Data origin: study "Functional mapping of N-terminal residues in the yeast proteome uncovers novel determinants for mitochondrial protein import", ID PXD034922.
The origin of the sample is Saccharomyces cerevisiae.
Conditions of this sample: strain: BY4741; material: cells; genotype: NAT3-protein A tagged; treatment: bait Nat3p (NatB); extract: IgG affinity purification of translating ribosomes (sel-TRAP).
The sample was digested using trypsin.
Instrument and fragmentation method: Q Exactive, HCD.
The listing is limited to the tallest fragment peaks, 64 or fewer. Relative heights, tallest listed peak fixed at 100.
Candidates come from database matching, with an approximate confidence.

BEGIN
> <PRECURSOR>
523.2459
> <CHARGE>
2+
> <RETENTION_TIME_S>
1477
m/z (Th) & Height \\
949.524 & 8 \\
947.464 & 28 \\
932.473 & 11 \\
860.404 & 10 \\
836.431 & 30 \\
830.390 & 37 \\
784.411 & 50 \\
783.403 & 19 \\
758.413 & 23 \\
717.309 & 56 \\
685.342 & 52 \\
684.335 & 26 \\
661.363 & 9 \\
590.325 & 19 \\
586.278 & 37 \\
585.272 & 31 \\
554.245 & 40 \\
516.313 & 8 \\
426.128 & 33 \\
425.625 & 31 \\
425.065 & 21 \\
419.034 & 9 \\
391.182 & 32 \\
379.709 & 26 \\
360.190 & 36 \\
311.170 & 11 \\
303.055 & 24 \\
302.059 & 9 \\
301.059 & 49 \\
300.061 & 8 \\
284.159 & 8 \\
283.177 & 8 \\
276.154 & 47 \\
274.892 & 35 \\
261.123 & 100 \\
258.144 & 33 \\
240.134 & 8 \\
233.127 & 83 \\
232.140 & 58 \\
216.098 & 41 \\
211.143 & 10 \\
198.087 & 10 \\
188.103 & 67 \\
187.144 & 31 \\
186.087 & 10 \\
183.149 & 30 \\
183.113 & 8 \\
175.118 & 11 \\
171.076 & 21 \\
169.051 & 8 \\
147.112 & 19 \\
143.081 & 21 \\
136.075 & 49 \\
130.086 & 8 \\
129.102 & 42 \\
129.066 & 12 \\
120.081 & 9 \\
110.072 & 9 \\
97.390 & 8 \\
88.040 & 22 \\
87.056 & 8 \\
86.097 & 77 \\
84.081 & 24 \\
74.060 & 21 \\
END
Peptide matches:
1. NTLYYDEK (0.99)
Formula: C47H68N10O17; Explained intensity: 37%; Bond coverage: 6 of 7; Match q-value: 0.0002; Source protein: COPII coat assembly protein SEC16 (SEC16, P48415); Position in protein: 2048-2055; Neutral mass: 1044.477 Da
Annotation:
86.10  imm(L/I)
188.10  a2
717.31  y5
136.08  imm(Y)
276.15  y2
129.10  y1-H2O
216.10  b2
554.25  y4
830.39  y6
258.14  y2-H2O
391.18  y3
84.08  imm(K-NH3)
88.04  imm(D)
74.06  imm(T)
147.11  y1
311.17  b3-H2O
198.09  b2-H2O
87.06  a1
130.09  y1-NH3